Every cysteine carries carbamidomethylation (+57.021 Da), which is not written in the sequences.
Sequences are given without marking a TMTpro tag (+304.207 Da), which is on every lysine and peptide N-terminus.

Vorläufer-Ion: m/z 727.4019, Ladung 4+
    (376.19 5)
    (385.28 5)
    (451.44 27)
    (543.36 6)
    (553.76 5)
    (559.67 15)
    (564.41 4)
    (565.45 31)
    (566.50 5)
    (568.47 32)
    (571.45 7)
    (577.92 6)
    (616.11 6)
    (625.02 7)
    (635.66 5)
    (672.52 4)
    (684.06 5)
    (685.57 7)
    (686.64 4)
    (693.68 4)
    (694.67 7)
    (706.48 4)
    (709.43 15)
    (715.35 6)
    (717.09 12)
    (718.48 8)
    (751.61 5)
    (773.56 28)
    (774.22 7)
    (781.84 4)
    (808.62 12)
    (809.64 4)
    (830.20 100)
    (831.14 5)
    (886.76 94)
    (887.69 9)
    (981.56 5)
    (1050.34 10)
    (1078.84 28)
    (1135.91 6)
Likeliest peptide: EHLIDELDYILLPTEGWNK
Confidence: 0.99
Modifications: only the fixed ones
Elemental formula: C122[13C]14H210N26[15N]4O39
Calculated mass: 2905.5723 Da
Share of listed intensity explained: 75%
Bonds covered: 10 of 18
From protein: Ubiquitin carboxyl-terminal hydrolase 15 (USP15, Q9Y4E8)
Taxon: Homo sapiens
Order taken from the database: E1-H2, L3-L7, D8-Y9, P13-E15
Explained peaks: 451.44 y1, 543.36 a2, 565.45 y2, 566.50 y2 13C, 568.47 y7++, 571.45 b2, 577.92 b7++, 625.02 y8++, 672.52 y9-H2O++, 717.09 b9++, 751.61 y3, 773.56 b10++, 808.62 y4, 809.64 y4 13C, 830.20 b11++, 886.76 b12++, 1050.34 b15++, 1078.84 b16++

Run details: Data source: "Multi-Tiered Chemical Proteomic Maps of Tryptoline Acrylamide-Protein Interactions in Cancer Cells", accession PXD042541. Organism(s): Homo sapiens. Conditions of this sample: strain: Ramos; material: cells. The peptides result from digestion with trypsin. Fragmentation | CID. Fragments were measured at unit resolution, so match them within 0.5 m/z.